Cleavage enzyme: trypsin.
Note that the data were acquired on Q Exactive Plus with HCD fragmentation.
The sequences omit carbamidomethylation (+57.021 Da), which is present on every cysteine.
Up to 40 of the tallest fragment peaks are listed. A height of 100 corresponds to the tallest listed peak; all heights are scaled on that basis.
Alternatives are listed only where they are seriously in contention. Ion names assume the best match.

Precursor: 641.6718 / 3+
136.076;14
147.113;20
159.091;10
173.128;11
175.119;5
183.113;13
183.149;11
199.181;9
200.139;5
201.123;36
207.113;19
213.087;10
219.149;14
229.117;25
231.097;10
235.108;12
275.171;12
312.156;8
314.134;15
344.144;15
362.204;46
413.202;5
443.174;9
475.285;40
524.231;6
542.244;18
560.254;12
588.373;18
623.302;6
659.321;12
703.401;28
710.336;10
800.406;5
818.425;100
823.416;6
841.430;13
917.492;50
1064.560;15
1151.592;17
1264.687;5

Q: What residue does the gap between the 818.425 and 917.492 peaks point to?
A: Delta = 99.067; match: valine (V) (residue mass 99.068).

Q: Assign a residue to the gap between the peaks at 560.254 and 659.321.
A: A gap of 99.067 fits valine (V), residue mass 99.068.

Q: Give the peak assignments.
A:
- 147.113: y1
- 200.139: y2-H2O
- 201.123: a2
- 207.113: internal-SF-CO
- 213.087: internal-ET-H2O
- 229.117: b2
- 231.097: internal-ET
- 235.108: internal-SF
- 275.171: y3
- 312.156: b3-H2O
- 344.144: internal-DDI
- 362.204: y4
- 475.285: y5
- 542.244: b5-H2O
- 560.254: b5
- 588.373: y6
- 659.321: b6
- 703.401: y7
- 800.406: y8-H2O
- 818.425: y8
- 841.430: b8-H2O
- 917.492: y9
- 1064.560: y10
- 1151.592: y11
- 1264.687: y12

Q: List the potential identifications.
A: VETETVLSFVDDIISGAK (prob. 99%)

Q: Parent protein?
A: Astrotactin-1 (Astn1, Q61137), residues 1081 to 1098.

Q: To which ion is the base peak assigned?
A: The ion y8 gives the peak at m/z 818.425; it corresponds to the last 8 residues (DDIISGAK), charge 1+.